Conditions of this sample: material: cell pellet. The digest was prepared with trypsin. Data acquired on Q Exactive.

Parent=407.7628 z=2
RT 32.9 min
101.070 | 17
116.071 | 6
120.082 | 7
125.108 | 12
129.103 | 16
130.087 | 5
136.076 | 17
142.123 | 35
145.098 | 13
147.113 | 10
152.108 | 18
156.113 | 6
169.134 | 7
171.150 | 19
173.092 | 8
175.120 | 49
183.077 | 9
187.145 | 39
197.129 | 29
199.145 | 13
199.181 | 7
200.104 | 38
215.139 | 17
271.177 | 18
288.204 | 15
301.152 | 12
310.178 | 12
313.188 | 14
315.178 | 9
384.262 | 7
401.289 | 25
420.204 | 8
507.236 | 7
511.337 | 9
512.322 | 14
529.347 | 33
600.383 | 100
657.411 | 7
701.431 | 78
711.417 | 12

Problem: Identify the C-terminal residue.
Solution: Arginine (R).

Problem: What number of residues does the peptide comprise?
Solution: Peptide length = 7 residues.

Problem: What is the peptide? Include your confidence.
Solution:
  LTAQIIR: 0.98

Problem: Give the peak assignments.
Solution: 600.383 (y5+); 701.431 (y6+); 175.120 (y1+); 187.145 (a2+); 200.104 (int AQ); 529.347 (y4+); 197.129 (b2-H2O+); 401.289 (y3+); 271.177 (y2-NH3+); 215.139 (b2+); 288.204 (y2+); 313.188 (int AQI); 512.322 (y4-NH3+); 145.098 (int TA-CO); 301.152 (int TAQ); 511.337 (y4-H2O+); 173.092 (int TA); 384.262 (y3-NH3+)

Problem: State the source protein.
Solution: V-type ATP synthase beta chain (atpB, A0A0B7GQB5, Treponema phagedenis), residues 161 to 167; it is shared, with other genes numbering 2.